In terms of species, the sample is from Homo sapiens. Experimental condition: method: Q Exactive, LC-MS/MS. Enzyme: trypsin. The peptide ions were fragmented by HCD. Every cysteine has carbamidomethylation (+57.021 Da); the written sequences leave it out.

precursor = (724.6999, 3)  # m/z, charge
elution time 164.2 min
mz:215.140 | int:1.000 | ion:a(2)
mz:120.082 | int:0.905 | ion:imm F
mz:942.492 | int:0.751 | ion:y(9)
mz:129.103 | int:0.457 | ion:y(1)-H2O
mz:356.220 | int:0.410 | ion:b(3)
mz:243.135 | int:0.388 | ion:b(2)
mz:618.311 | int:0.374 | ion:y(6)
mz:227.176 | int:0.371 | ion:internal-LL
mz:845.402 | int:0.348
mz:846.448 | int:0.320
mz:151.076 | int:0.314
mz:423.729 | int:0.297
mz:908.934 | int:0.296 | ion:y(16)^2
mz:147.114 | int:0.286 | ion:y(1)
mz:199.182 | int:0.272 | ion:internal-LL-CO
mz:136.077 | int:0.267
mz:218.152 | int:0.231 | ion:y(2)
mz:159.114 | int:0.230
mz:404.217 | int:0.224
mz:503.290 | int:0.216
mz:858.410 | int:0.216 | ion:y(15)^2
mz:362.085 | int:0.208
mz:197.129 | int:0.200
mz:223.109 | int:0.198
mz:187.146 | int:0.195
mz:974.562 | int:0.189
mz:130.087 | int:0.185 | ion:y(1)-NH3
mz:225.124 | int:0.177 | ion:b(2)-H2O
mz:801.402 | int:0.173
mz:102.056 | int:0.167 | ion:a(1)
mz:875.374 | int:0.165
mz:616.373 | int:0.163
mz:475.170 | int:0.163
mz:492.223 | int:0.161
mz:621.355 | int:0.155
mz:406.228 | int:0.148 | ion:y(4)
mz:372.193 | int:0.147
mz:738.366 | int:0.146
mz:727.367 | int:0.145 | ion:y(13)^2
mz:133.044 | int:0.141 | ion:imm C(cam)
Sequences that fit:
  Q(+0.98)LLTDFCTHLPNLPDSTAK: confident
Calculated mass: 2171.0569 Da
Matched intensity: 61%
Bonds covered: 9 of 18
Species: Homo sapiens